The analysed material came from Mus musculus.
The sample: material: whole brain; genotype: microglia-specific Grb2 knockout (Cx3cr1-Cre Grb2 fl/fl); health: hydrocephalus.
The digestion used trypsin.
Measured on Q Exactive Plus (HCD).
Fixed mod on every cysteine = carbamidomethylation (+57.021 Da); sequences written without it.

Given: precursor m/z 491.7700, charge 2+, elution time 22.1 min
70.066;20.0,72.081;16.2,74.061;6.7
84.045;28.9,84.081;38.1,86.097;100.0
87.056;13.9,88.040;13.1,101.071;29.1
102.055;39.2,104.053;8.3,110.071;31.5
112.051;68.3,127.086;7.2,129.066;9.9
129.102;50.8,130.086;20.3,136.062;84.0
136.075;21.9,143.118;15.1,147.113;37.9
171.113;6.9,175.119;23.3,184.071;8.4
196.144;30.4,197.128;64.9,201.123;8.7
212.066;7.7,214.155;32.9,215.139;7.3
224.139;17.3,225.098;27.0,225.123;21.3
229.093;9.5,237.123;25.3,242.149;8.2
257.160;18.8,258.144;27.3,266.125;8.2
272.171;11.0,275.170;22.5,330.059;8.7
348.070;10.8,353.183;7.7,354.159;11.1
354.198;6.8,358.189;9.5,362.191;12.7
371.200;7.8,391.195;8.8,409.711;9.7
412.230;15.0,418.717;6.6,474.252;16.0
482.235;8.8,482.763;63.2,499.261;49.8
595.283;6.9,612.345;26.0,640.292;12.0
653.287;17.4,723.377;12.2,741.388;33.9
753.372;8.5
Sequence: QLEISHQK
Reliability: very high
Modifications: none | Chemical formula: C42H71N13O14 | Calculated monoisotopic mass: 981.5243 Da | Matched intensity: 57% | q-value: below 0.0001 | Neutral mass: 981.525 Da
Explained peaks:
147.11  y1
275.17  y2
412.23  y3
499.26  y4
612.35  y5
741.39  y6
242.15  b2
418.72  b7^2+
129.10  y1-18
130.09  y1-17
257.16  y2-18
258.14  y2-17
482.24  y4-17
723.38  y6-18
362.19  y6-18^2+
224.14  b2-18
225.12  b2-17
353.18  b3-18
409.71  b7-18^2+
101.07  a1
214.16  a2
482.76  parent-18^2+
201.12  int(IS)
225.10  int(SH)
266.13  int(HQ)
84.05  immonium E-18
84.08  immonium K-17
86.10  immonium L/I
102.06  immonium E
110.07  immonium H